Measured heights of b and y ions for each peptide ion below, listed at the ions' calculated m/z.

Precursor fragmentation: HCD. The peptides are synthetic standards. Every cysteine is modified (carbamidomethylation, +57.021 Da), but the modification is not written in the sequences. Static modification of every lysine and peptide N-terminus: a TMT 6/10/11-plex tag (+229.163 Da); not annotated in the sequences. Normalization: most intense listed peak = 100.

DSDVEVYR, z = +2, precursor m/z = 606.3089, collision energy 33
175.119 [75%] "y1", 338.182 [7%] "y2", 345.197 [25%] "b1", 432.229 [3%] "b2", 437.251 [45%] "y3"
547.256 [100%] "b3", 566.293 [5%] "y4", 646.325 [24%] "b4", 665.362 [79%] "y5", 775.367 [90%] "b5"
780.389 [5%] "y6", 867.421 [27%] "y7", 874.436 [58%] "b6", 1037.499 [19%] "b7"

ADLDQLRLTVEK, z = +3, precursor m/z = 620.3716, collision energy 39
253.163 [8%] "y2 2+", 301.207 [10%] "b1", 376.276 [25%] "y1", 416.234 [43%] "b2", 487.813 [4%] "y6 2+"
505.318 [31%] "y2", 521.298 [18%] "b7 2+", 529.318 [15%] "b3", 544.355 [4%] "y7 2+", 577.840 [2%] "b8 2+"
604.387 [25%] "y3", 608.385 [100%] "y8 2+", 628.364 [5%] "b9 2+", 644.345 [79%] "b4", 665.898 [5%] "y9 2+"
677.898 [3%] "b10 2+", 705.434 [28%] "y4", 722.440 [38%] "y10 2+", 742.420 [11%] "b11 2+", 772.404 [28%] "b5"
779.954 [8%] "y11 2+", 818.518 [19%] "y5", 885.488 [6%] "b6"

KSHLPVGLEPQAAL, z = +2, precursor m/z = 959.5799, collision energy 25
499.287 [62%] "y5", 587.428 [4%] "b1", 589.377 [3%] "b7 2+", 628.330 [5%] "y6", 645.919 [11%] "b8 2+"
674.460 [2%] "b2", 710.440 [69%] "b9 2+", 741.414 [1%] "y7", 758.966 [8%] "b10 2+", 798.436 [4%] "y8"
811.519 [8%] "b3", 822.995 [43%] "b11 2+", 858.514 [80%] "b12 2+", 894.033 [100%] "b13 2+", 924.603 [47%] "b4"
994.557 [30%] "y10", 1107.641 [4%] "y11", 1120.724 [13%] "b6", 1177.746 [3%] "b7", 1244.700 [1%] "y12"
1290.830 [13%] "b8", 1331.732 [3%] "y13", 1419.872 [57%] "b9"

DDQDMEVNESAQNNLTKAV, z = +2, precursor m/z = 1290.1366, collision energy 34
345.197 [30%] "b1", 460.224 [81%] "b2", 546.381 [37%] "y3", 588.283 [17%] "b3", 647.429 [39%] "y4"
703.310 [100%] "b4", 760.513 [17%] "y5", 834.350 [22%] "b5", 874.556 [18%] "y6", 963.393 [69%] "b6"
988.599 [23%] "y7", 1062.461 [37%] "b7", 1116.657 [16%] "y8", 1176.504 [21%] "b8", 1196.079 [39%] "b17 2+"
1231.597 [26%] "b18 2+", 1274.727 [19%] "y10", 1305.547 [23%] "b9", 1392.579 [9%] "b10", 1403.769 [10%] "y11"
1463.616 [9%] "b11", 1517.812 [18%] "y12", 1591.674 [4%] "b12", 1616.880 [9%] "y13", 1705.717 [4%] "b13"
1745.923 [5%] "y14", 1819.760 [3%] "b14", 1876.964 [4%] "y15"

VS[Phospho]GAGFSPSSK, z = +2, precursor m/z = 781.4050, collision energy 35
329.239 [62%] "b1", 376.276 [44%] "y1", 463.308 [25%] "y2", 496.237 [10%] "b2", 550.340 [9%] "y3"
553.258 [4%] "b3", 624.296 [7%] "b4", 647.393 [100%] "y4", 681.317 [5%] "b5", 734.425 [50%] "y5"
828.385 [6%] "b6", 881.493 [14%] "y6", 938.514 [30%] "y7", 1009.552 [7%] "y8", 1066.573 [26%] "y9"

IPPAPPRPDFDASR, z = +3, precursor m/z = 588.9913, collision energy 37
175.119 [29%] "y1", 262.151 [2%] "y2", 298.145 [1%] "y5 2+", 333.188 [53%] "y3", 343.254 [76%] "b1"
404.185 [2%] "y7 2+", 440.307 [4%] "b2", 448.215 [2%] "y4", 479.805 [5%] "b7 2+", 530.762 [2%] "y9 2+"
579.289 [13%] "y10 2+", 585.845 [7%] "b9 2+", 595.283 [26%] "y5", 608.397 [21%] "b4", 614.807 [4%] "y11 2+"
659.379 [1%] "b10 2+", 663.333 [16%] "y12 2+", 710.310 [2%] "y6", 711.860 [100%] "y13 2+", 716.893 [14%] "b11 2+"
752.411 [2%] "b12 2+", 795.927 [4%] "b13 2+", 807.363 [20%] "y7"

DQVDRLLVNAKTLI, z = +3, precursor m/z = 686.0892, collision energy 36
345.197 [40%] "b1", 422.230 [40%] "b5 2+", 685.458 [100%] "y10 2+", 687.351 [60%] "b4", 856.535 [40%] "y13 2+"
888.572 [20%] "y6"